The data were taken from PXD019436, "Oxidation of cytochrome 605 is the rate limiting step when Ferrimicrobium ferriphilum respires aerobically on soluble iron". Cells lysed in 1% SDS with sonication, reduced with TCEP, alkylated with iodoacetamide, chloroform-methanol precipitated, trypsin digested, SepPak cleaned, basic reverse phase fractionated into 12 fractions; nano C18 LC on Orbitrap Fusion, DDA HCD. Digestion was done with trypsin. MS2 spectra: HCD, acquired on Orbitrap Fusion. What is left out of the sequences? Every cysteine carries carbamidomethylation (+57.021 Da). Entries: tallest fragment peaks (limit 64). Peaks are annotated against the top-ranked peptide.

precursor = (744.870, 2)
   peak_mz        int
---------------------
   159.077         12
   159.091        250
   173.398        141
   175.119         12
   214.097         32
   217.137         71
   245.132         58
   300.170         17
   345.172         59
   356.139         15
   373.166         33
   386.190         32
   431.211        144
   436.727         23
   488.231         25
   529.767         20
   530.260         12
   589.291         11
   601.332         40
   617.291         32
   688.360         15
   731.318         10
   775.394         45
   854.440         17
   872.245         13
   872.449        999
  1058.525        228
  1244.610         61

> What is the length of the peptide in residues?
It contains 12 residues.

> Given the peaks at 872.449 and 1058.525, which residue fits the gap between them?
The peaks are 186.076 apart, matching tryptophan (W) with residue mass 186.079.

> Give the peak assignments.
mz,ion
175.119,y1 +R
601.332,y5
688.360,y6 +S
775.394,y7 +S
872.449,y8 +P
436.727,y8^2+
1058.525,y9 +W
529.767,y9^2+
1244.610,y10 +W
245.132,b2 +ML
431.211,b3 +W
617.291,b4 +W
854.440,y8-H2O
217.137,a2
300.170,int LW
345.172,int WW-CO
373.166,int WW
159.091,immonium W

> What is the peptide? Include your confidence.
MLWWPSSPSLER
Match probability: 99%

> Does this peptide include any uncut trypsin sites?
No missed sites.

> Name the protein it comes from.
Demethylrebeccamycin-D-glucose O-methyltransferase (rebM, A0A0D8FR46), residues 139 to 150.